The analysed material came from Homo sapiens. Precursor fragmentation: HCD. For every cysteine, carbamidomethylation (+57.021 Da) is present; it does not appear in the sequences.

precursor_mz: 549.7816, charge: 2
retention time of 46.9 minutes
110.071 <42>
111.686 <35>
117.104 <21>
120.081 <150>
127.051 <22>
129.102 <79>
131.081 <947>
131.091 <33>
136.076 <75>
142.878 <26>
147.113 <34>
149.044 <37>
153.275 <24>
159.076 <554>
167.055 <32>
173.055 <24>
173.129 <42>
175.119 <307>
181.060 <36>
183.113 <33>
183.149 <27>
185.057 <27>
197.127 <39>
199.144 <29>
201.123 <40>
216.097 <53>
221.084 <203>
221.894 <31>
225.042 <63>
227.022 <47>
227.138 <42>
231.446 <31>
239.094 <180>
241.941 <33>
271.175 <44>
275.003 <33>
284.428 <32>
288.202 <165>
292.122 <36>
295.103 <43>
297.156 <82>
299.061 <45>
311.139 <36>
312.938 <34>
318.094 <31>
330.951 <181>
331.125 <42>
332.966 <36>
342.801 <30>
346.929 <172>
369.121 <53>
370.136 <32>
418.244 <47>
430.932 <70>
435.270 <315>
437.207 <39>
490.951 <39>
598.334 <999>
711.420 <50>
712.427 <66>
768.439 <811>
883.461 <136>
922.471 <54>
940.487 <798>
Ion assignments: imm F at 120.08 | a2 at 131.08 | imm Y at 136.08 | b2 at 159.08 | int(GD) at 173.06 | y1 at 175.12 | b3 at 216.10 | y2-17 at 271.18 | y2 at 288.20 | int(YF) at 311.14 | b4 at 331.13 | b5-18 at 370.14 | y3-17 at 418.24 | y3 at 435.27 | y4 at 598.33 | y5 at 711.42 | y6 at 768.44 | y7 at 883.46 | y8-18 at 922.47 | y8 at 940.49
Proposed sequence: SAGDGLYFLR
Est. probability: 0.99
Mods: none; Mass error: -1.7 ppm; Bonds covered: 8 of 9; Source protein: Intelectin-2 (ITLN2, Q8WWU7); Protein positions: 62-71; Observed mass: 1097.549 Da; Residues whose order the peaks leave open: S1-A2